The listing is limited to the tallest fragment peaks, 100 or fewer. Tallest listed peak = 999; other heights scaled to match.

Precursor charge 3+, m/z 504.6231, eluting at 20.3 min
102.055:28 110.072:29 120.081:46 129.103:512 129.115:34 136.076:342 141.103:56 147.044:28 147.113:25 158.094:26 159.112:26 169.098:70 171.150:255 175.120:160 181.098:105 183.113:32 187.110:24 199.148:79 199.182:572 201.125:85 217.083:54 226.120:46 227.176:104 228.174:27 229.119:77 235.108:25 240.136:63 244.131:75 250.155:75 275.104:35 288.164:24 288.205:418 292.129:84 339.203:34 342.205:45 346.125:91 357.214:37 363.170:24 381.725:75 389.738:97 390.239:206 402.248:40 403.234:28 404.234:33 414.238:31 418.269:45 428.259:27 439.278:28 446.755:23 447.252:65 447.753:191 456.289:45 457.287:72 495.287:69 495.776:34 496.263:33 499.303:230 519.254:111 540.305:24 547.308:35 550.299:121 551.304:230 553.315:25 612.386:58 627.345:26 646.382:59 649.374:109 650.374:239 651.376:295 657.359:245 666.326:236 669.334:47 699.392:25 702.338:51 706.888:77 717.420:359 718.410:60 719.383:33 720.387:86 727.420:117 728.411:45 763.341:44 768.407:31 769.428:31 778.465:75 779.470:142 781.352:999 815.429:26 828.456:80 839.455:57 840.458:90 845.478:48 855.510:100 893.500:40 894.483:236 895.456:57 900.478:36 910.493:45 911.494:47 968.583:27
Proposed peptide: VVSEEIKDIPGVAR
How sure: 99%
Molecular formula: C66H114N18O22; Share of listed intensity explained: 16%; Bond coverage: 9 of 13; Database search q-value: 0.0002; Taxon: Acididesulfobacillus acetoxydans; Order not shown by the fragments: S3-E5, G11-A13
Fragment assignments:
- 175.120: y1
- 402.248: y4
- 499.303: y5
- 250.155: y5(2+)
- 612.386: y6
- 727.420: y7
- 855.510: y8
- 428.259: y8(2+)
- 968.583: y9
- 657.359: y12(2+)
- 706.888: y13(2+)
- 199.148: b2
- 900.478: b8
- 158.094: y1-NH3
- 768.407: b7-NH3
- 171.150: a2
- 102.055: immonium E
- 129.115: immonium R
Likely co-fragmented peptide: LDKVFDLR/2 at m/z 503.29, with b2 229.119, y2 288.205, b3 357.214, y3 403.234, y4 550.299, y5 649.374

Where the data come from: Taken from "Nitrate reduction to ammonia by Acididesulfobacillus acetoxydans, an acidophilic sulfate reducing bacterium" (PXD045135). This one is from Acididesulfobacillus acetoxydans. Cells sonicated, proteins reduced, alkylated, captured by protein aggregation capture, trypsin digested, C8 cleanup; nanoLC EASY-nLC1000 C18 50 min gradient, Orbitrap Exploris 480 DDA, MaxQuant LFQ. Sample details: strain: DSM 29876; material: cells; medium: anoxic basal medium with glycerol and yeast extract; time: mid-exponential phase; treatment: nitrate as electron acceptor (20 mM nitrate). Digested with trypsin. The mass spectrometer used was Orbitrap Exploris 480, with HCD as the fragmentation method.